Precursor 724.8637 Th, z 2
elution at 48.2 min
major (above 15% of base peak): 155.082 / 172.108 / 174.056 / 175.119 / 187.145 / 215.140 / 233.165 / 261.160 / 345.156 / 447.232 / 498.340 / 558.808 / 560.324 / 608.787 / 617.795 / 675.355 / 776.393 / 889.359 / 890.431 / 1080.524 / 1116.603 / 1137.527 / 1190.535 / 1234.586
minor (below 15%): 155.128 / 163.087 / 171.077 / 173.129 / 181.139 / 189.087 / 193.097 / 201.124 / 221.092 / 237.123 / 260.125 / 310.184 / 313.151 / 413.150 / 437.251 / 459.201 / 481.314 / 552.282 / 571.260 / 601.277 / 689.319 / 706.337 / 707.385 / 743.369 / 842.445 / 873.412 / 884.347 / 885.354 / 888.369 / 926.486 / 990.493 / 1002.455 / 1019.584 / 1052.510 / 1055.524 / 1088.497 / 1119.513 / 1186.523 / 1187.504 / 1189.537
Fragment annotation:
617.795 → y11^2+
187.145 → a2
1234.586 → y11
1137.527 → y10
890.431 → y8
776.393 → y7
560.324 → y5
345.156 → internal-PGW[+3.9949]
175.119 → y1
447.232 → y4
155.082 → internal-PG
608.787 → y11-H2O^2+
1080.524 → y9
215.140 → b2
173.129 → internal-IS-CO
1119.513 → y10-H2O
201.124 → internal-IS
459.201 → internal-PGW[+3.9949]N
873.412 → y8-NH3
Matches:
1) TLPGW[+3.9949]NTDISNAR (prob. 90%)
PTMs: oxidation to kynurenine on W5
Chemical formula: C61H97N19O22
Precursor mass error: +5.0 ppm
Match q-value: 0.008
From protein: Adenylosuccinate synthetase isozyme 2 (ADSS2, P30520)
Residues: 404-416
Organism: Homo sapiens
Observed mass: 1447.713 Da
Residues the ladder does not order: T1-L2, T7-D8, S10-A12

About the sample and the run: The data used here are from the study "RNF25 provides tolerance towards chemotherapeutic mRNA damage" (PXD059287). Material from Homo sapiens was analysed. The sample: strain: HAP1; material: cells; dose: 5 µM; time: 4 hours; extract: diGly (ubiquitin remnant) peptide enrichment. The protease used was trypsin. How were the spectra acquired? On Q Exactive Plus, using HCD.